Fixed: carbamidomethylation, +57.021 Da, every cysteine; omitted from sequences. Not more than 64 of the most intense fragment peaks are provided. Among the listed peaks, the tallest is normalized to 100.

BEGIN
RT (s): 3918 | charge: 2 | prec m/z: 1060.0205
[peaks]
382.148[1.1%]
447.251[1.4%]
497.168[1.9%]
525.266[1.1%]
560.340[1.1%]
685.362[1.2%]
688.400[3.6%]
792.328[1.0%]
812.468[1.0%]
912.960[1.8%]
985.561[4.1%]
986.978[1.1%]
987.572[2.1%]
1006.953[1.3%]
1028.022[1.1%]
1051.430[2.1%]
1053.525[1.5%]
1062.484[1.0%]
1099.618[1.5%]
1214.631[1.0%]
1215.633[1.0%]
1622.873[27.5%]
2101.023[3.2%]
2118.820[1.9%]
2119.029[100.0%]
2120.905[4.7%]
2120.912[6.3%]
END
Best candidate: FM(ox)SDPPTLDNPSIQISNVK
Est. probability: 0.99
PTMs: oxidation on M2; Calculated monoisotopic mass: 2118.0303 Da; Intensity explained: 84%; Cleavages seen: 10 of 18; Order not shown by the fragments: F1-M2, P5-T7, P11-I13, S16-K19
Assignments: b3 (382.15); y4 (447.25); b4 (497.17); y5 (560.34); y6 (688.40); b7 (792.33); y17²⁺ (912.96); y9 (985.56); precursor-CH4SO²⁺ (1028.02); y10 (1099.62); y11 (1214.63); y11+i (1215.63); y15 (1622.87); precursor (2119.03)

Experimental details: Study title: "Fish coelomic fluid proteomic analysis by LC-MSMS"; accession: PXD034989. Proteolytic enzyme: trypsin. Spectra were acquired on timsTOF Pro.